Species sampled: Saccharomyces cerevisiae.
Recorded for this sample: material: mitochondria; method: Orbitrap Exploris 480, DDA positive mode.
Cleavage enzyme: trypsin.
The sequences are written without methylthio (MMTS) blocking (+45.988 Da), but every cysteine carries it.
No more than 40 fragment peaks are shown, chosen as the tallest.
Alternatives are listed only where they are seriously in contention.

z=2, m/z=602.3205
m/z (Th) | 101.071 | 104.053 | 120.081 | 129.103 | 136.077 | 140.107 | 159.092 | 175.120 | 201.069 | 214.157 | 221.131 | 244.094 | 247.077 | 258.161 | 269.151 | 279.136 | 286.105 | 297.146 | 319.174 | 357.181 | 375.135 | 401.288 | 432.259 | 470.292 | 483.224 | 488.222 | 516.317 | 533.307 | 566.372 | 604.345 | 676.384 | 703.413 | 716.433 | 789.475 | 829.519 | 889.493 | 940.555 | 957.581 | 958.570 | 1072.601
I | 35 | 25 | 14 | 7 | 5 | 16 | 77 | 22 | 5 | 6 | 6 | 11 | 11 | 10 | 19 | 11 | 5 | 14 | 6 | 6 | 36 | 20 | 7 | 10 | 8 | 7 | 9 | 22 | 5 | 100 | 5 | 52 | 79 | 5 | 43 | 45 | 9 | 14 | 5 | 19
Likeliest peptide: MDQLLSDLLR - 90%
PTMs: none
Calculated mass: 1202.6329 Da
Intensity explained: 42%
Bonds covered: 7 of 9
Protein: [Pyruvate dehydrogenase (acetyl-transferring)] kinase 2, mitochondrial (PKP2, P53170)
Protein's organism: Saccharomyces cerevisiae
Observed mass: 1202.626 Da
Residues whose order the peaks leave open: L5-S6
Fragment annotation:
imm(Q)	101.071
imm(M)	104.053
y1+	175.120
b2+	247.077
int. DQL	357.181
b3+	375.135
y3+	401.288
y8-H2O++	470.292
b4+	488.222
y4+	516.317
y6+	716.433
y7+	829.519
y8-NH3+	940.555
y8+	957.581
y9+	1072.601